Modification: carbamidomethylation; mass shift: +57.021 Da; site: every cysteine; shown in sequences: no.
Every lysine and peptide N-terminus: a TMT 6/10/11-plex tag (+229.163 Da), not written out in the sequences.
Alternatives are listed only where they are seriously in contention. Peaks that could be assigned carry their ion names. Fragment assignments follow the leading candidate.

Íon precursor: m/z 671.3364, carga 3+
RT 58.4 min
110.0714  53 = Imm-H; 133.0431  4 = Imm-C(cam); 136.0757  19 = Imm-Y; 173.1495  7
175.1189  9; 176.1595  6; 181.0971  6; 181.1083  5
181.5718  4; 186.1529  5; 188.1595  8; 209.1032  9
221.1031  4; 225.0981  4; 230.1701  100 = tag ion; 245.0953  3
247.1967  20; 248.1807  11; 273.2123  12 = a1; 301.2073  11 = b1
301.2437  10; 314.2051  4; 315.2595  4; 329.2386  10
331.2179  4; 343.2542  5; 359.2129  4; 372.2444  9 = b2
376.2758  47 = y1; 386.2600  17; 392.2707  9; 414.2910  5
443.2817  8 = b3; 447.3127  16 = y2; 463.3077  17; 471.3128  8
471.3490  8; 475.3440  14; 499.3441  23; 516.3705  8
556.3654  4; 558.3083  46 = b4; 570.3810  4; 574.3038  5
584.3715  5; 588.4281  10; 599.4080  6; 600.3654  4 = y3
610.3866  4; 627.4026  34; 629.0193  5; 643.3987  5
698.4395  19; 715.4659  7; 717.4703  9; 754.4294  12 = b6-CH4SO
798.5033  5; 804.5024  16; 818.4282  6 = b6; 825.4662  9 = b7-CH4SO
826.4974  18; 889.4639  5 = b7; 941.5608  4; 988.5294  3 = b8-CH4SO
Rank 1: AAADLM[Oxidation]AYCEAH[Oxidation]AK
P(correct): 0.60

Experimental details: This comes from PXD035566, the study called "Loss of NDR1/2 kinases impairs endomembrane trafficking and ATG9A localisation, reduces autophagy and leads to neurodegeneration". Organism of origin: Mus musculus. The study asks how loss of the kinases NDR1 and NDR2 in neurons affects brain proteostasis, endocytosis and autophagy. Hippocampi from five neuron-specific Ndr1/2 double knockout mice and five control littermates at postnatal day 20 were TMT 10-plex labelled and analysed for total proteome and phosphoproteome. Only two runs are deposited: one high-pH fraction of the total proteome acquired with two fragmentation methods. Recorded for this sample: strain: C57BL/6J background; material: hippocampus; time: postnatal day 20; extract: total proteome (phospho-enrichment flow-through), high-pH reversed-phase fraction; tmt mix: 5 control and 5 Ndr1/2 double knockout hippocampi; fraction: high-pH fraction 4. Protein cleavage by trypsin. Mass spectrometer: Orbitrap Eclipse. Fragmentation method: HCD.